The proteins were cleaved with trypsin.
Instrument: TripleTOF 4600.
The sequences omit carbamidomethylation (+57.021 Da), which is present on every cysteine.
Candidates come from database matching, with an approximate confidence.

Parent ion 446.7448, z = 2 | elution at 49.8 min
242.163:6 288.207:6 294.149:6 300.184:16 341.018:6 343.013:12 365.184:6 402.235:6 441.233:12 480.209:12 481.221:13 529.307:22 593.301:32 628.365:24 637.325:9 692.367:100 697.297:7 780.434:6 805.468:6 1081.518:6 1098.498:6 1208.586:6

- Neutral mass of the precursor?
  With 1.00728 as the proton mass, (m/z − 1.00728) × 2 = 891.475 Da.

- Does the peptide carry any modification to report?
  Yes, it is modified: oxidation on M7.

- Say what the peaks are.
  y2 294.149 | y3 365.184 | y4 480.209 | y5 593.301 | y6-CH4SO 628.365 | y6 692.367

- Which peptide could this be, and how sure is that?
  SIVLDAM(ox)K
Chance of being right: 99%

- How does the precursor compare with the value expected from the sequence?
  Theoretical m/z 446.7441; mass error +1.7 ppm.

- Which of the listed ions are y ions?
  y2, y3, y4, y5 and y6.

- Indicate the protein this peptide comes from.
  Large ribosomal subunit protein mL62 (mrpl58.L, A0A974BY13), residues 139 to 146.

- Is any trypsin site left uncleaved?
  Count: 0.